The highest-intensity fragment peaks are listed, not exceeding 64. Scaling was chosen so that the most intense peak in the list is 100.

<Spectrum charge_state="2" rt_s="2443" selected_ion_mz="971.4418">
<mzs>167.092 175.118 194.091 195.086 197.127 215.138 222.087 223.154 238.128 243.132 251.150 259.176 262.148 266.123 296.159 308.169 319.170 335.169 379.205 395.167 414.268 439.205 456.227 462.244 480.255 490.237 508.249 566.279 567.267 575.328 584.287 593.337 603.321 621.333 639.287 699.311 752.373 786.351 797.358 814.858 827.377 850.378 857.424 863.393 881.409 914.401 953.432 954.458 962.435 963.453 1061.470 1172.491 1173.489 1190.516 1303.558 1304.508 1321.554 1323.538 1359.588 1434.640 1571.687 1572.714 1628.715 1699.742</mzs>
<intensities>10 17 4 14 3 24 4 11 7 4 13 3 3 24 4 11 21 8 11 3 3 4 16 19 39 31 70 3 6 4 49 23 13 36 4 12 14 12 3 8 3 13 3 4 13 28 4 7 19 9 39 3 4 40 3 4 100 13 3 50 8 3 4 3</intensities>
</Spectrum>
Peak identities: [(175.118, "y1"), (262.148, "y2"), (319.170, "y3"), (456.227, "y4"), (584.287, "y5"), (699.311, "y6"), (827.377, "y7"), (914.401, "y8"), (1061.470, "y9"), (1190.516, "y10"), (1321.554, "y11"), (1434.640, "y12"), (1571.687, "y13"), (786.351, "y13^2+"), (1628.715, "y14"), (814.858, "y14^2+"), (1699.742, "y15"), (850.378, "y15^2+"), (243.132, "b2"), (508.249, "b5"), (621.333, "b6"), (752.373, "b7"), (881.409, "b8"), (439.205, "y4-NH3"), (566.279, "y5-H2O"), (567.267, "y5-NH3"), (1172.491, "y10-H2O"), (1173.489, "y10-NH3"), (1303.558, "y11-H2O"), (1304.508, "y11-NH3"), (296.159, "b3-H2O"), (490.237, "b5-H2O"), (603.321, "b6-H2O"), (863.393, "b8-H2O"), (215.138, "a2"), (480.255, "a5"), (593.337, "a6"), (962.435, "prec-H2O^2+"), (167.092, "GH-CO internal"), (195.086, "GH internal"), (223.154, "HI-CO internal"), (238.128, "QH-CO internal"), (251.150, "HI internal"), (266.123, "QH internal"), (308.169, "GHI internal"), (379.205, "IAGH internal")]
Matches:
#1 EIAGHIMEFSQDQHGSR: confident, 99%
Calculated mass: 1940.8799 Da
Bond coverage: 15 of 16
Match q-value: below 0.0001
Source protein: Pumilio homolog 1 (Pum1, Q80U78)
Position in protein: 849-865
Neutral mass: 1940.869 Da
Stretches of unproven order: E1-I2

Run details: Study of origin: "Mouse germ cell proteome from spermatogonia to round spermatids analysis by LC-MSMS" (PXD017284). Organism: Mus musculus. The sample: material: male germ cells; fraction: fraction 1. Digested with trypsin. Instrument and fragmentation method: Q Exactive HF, HCD.